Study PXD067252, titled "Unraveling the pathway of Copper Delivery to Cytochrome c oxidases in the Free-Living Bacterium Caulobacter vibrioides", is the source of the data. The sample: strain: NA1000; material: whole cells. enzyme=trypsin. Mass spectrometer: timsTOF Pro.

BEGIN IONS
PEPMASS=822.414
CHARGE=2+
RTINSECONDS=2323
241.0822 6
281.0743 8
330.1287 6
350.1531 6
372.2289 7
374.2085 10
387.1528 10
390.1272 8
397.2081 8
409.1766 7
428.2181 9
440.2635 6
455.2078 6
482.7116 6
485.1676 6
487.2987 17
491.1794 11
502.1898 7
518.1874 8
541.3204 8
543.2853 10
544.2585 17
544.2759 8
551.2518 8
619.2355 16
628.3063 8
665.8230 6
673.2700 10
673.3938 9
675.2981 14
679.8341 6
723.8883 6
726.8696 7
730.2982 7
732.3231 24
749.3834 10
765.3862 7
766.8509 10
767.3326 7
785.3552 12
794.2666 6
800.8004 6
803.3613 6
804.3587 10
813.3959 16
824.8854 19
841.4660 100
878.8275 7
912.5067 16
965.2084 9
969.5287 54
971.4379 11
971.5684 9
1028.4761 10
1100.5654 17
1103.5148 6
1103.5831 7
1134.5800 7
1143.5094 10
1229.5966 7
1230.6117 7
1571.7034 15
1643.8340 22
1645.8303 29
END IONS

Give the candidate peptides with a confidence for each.
AITEEMGAPAWLAQR - near certain

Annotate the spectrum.
374.21 [y3] | 397.21 [b4-H2O] | 487.30 [y4] | 491.18 [internal TEEM] | 544.26 [b5] | 675.30 [b6] | 679.83 [y12++] | 732.32 [b7] | 785.36 [b8-H2O] | 803.36 [b8] | 813.40 [prec-H2O++] | 841.47 [y7] | 912.51 [y8] | 969.53 [y9] | 971.44 [b10] | 1100.57 [y10] | 1229.60 [y11]

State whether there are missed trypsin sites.
It has none.

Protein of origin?
Aldehyde dehydrogenase (CCNA_00424, A0A0H3C6U9), residues 87 to 101.

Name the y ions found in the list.
y3, y4, y7, y8, y9, y10, y11 and y12.